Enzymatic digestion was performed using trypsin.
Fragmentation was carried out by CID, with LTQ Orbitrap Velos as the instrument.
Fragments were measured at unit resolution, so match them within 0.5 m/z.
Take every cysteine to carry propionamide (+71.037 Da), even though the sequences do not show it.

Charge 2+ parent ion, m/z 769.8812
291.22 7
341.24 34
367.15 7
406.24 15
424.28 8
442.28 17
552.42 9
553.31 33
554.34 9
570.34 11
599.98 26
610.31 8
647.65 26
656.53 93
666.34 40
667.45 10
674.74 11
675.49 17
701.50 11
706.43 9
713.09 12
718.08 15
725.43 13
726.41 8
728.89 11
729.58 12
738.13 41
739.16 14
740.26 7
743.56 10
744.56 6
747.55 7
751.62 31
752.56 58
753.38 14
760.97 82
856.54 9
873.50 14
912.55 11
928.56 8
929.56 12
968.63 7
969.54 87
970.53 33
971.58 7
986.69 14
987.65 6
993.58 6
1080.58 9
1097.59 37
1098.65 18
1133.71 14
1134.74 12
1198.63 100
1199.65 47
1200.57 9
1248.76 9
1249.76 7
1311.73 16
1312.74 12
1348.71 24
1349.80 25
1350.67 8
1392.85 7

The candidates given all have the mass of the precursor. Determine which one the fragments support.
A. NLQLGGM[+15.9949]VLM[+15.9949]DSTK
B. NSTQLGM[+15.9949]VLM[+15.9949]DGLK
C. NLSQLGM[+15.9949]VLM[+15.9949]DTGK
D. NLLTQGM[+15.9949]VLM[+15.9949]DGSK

Choice D, NLLTQGM[+15.9949]VLM[+15.9949]DGSK. Series b and y, matched ions: 4 for A, 3 for B, 4 for C and 20 for D.

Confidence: 99%
Fragment annotation:
y3 291.22
y4 406.24
y5 553.31
y6 666.34
y8 912.55
y9 969.54
y10 1097.59
y11 1198.63
y11²⁺ 599.98
y12 1311.73
y12²⁺ 656.53
y13²⁺ 713.09
b3 341.24
b4 442.28
b5 570.34
b8 873.50
b9 986.69
b10 1133.71
b11 1248.76
b13 1392.85
y7-H2O 747.55
y10-NH3 1080.58
b4-H2O 424.28
b5-H2O 552.42
b6-NH3 610.31
b8-NH3 856.54
b9-H2O 968.63
precursor-H2O²⁺ 760.97
y5+i 554.34
y6+i 667.45
y9+i 970.53
b9+i 987.65
y10+i 1098.65
b10+i 1134.74
y11+i 1199.65
b11+i 1249.76
y12+i 1312.74